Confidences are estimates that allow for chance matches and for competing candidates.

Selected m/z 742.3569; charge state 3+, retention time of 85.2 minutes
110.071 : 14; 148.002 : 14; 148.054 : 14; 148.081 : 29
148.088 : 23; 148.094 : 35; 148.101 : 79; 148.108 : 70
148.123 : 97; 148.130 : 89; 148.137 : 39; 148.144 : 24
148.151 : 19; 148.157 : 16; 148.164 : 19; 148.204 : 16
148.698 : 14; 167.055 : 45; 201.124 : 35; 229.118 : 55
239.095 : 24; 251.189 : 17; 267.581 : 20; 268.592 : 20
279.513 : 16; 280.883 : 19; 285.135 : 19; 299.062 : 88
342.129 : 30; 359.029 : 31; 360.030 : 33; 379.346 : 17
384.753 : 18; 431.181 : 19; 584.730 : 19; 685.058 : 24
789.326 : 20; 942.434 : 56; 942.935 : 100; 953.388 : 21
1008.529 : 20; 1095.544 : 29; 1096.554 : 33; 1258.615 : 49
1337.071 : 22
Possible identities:
- LDLPEDFHYSYELWLER (0.90)
Modified residues: none
Chemical formula: C105H145N23O31
Monoisotopic mass: 2224.0477 Da
Error: +0.5 ppm
Intensity explained: 26%
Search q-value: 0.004
From protein: Striatin-interacting protein 2 (STRIP2, Q9ULQ0)
Species: Homo sapiens
Measured neutral mass: 2224.049 Da
Interpreted peaks:
110.071 : 14 (imm. H); 148.002 : 14 (?); 148.054 : 14 (?); 148.081 : 29 (?)
148.088 : 23 (?); 148.094 : 35 (?); 148.101 : 79 (?); 148.108 : 70 (?)
148.123 : 97 (?); 148.130 : 89 (?); 148.137 : 39 (?); 148.144 : 24 (?)
148.151 : 19 (?); 148.157 : 16 (?); 148.164 : 19 (?); 148.204 : 16 (?)
148.698 : 14 (?); 167.055 : 45 (?); 201.124 : 35 (a2); 229.118 : 55 (b2)
239.095 : 24 (?); 251.189 : 17 (?); 267.581 : 20 (?); 268.592 : 20 (?)
279.513 : 16 (?); 280.883 : 19 (?); 285.135 : 19 (?); 299.062 : 88 (?)
342.129 : 30 (?); 359.029 : 31 (?); 360.030 : 33 (?); 379.346 : 17 (?)
384.753 : 18 (?); 431.181 : 19 (?); 584.730 : 19 (?); 685.058 : 24 (?)
789.326 : 20 (?); 942.434 : 56 (y14(2+)); 942.935 : 100 (y14(2+) 13C); 953.388 : 21 (?)
1008.529 : 20 (y7); 1095.544 : 29 (y8); 1096.554 : 33 (y8 13C); 1258.615 : 49 (y9)
1337.071 : 22 (?)

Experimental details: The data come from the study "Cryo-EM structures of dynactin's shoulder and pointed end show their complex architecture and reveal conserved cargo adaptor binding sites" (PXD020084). Taxonomy: Homo sapiens. The digest was prepared with trypsin. Instrument: Orbitrap Fusion Lumos.